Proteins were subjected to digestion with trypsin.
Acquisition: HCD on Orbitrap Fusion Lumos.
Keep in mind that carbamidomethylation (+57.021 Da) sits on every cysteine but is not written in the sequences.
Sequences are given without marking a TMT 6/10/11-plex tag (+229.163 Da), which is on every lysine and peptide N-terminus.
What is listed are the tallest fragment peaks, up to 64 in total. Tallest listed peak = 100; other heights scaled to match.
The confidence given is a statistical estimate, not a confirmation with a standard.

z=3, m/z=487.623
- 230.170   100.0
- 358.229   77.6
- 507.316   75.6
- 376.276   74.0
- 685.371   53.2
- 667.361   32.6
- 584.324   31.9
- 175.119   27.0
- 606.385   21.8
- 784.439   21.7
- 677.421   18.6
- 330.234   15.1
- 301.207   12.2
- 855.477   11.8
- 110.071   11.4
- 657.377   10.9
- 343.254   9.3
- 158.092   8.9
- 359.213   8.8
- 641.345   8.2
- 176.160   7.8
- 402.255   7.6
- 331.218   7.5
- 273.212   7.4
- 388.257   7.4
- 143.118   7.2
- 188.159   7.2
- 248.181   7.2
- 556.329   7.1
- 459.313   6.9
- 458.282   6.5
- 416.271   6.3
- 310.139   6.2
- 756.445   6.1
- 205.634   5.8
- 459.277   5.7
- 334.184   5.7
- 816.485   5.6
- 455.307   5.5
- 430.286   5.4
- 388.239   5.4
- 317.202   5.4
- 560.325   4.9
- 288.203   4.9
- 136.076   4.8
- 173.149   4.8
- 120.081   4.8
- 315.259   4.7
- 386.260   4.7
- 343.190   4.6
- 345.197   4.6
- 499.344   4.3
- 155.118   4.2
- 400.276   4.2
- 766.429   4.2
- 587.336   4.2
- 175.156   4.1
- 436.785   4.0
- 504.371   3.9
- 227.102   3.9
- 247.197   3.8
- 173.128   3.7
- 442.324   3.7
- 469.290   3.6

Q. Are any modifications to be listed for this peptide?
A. No, there is none to report.

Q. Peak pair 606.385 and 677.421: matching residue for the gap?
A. The spacing comes out at 71.036. That corresponds to alanine (A), residue mass 71.037.

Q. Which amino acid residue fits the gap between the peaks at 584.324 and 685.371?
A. A difference of 101.047 is observed; it matches threonine (T), residue mass 101.048.

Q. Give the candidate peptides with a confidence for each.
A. QPETVAVMK, probability 99%

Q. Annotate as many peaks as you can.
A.
227.10 internal PE
230.17 intact tag
330.23 a(1)
358.23 b(1)
376.28 y(1)
507.32 y(2)
556.33 a(3)
584.32 b(3)
606.39 y(3)
657.38 a(4)
667.36 b(4)-18
677.42 y(4)
685.37 b(4)
756.45 a(5)
766.43 b(5)-18
784.44 b(5)
855.48 b(6)

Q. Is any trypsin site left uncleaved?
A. No site was missed.

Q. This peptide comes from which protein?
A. Carboxypeptidase M (CPM, A0A287AW11), residues 225 to 233 (other genes whose proteins hold it: 12).

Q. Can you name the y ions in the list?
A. y1, y2, y3 and y4.

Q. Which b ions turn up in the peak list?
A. b1, b3, b4, b5 and b6.